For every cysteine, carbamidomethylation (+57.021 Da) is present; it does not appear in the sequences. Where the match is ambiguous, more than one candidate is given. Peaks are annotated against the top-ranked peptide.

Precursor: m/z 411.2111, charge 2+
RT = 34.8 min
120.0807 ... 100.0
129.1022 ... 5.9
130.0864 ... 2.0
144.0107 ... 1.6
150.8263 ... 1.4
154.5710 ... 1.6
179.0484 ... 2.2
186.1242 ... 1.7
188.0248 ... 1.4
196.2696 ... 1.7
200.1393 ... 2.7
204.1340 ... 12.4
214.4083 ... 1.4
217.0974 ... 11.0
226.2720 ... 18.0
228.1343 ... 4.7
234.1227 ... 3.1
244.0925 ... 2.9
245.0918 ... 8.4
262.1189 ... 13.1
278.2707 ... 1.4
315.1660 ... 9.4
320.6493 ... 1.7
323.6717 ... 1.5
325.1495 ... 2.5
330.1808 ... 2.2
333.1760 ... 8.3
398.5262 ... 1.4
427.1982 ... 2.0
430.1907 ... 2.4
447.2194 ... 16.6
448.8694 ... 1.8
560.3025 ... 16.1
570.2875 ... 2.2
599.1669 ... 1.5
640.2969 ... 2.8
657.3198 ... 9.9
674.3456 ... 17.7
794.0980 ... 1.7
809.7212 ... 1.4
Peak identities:
y2: 204.1340
y3: 333.1760
y4: 447.2194
y5: 560.3025
y6: 674.3456
b2: 262.1189
y1-H2O: 129.1022
y1-NH3: 130.0864
y2-H2O: 186.1242
y3-H2O: 315.1660
y4-NH3: 430.1907
y6-NH3: 657.3198
b2-NH3: 245.0918
a2: 234.1227
int(NI-CO): 200.1393
int(NI): 228.1343
int(NE): 244.0925
imm. F: 120.0807
Peptide matches:
1. FNINEGK (99%)
Formula: C36H56N10O12
Theoretical neutral mass: 820.4079 Da
Backbone bonds with an ion: 5 of 6
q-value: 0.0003
Order taken from the database: G6-K7

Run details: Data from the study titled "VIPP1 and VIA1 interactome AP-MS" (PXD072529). Organisms in this study: Synechocystis sp. PCC 6803 and Chlamydomonas reinhardtii. The sample: extract: co-immunoprecipitation eluate, in-gel trypsin digest. Digestion of the proteins employed trypsin. The data were collected using HCD fragmentation.